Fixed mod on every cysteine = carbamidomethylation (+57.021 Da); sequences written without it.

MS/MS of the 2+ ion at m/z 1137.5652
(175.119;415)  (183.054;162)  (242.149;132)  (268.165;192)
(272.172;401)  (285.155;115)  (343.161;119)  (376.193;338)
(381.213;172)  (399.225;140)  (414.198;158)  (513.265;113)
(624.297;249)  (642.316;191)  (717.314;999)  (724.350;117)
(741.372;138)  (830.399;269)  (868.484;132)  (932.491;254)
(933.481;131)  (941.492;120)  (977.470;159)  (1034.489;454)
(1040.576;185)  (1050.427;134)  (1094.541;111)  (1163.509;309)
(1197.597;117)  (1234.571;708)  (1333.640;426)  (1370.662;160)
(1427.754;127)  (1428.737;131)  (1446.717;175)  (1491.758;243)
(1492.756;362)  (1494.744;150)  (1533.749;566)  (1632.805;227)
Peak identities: 175.119: y1 | 376.193: y4 | 717.314: y7 | 830.399: y8 | 977.470: y9 | 1034.489: y10 | 1234.571: y12 | 1333.640: y13 | 1446.717: y14 | 1533.749: y15 | 1632.805: y16 | 399.225: b3 | 513.265: b4 | 642.316: b5 | 741.372: b6 | 941.492: b8 | 381.213: b3-H2O | 624.297: b5-H2O | 724.350: b6-NH3 | 343.161: int. NEV
Proposed sequence: (ac)-EVKNEVSLVAEGFLPEDGSGR, 99%
Elemental formula: C98H156N26O36
Mass error: -0.8 ppm
Explained intensity: 62%
Species: Homo sapiens
Residues the ladder does not order: E1-K3, A10-E11, P15-D17, G18-G20

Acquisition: The sample comes from Homo sapiens. The sample: run type: fraction series; strain: Jurkat; material: cell lysate; extract: ubiquitinated peptides (COFRADIC enrichment); method: Q Exactive. Digestion: trypsin. The technique used to fragment the peptides was HCD.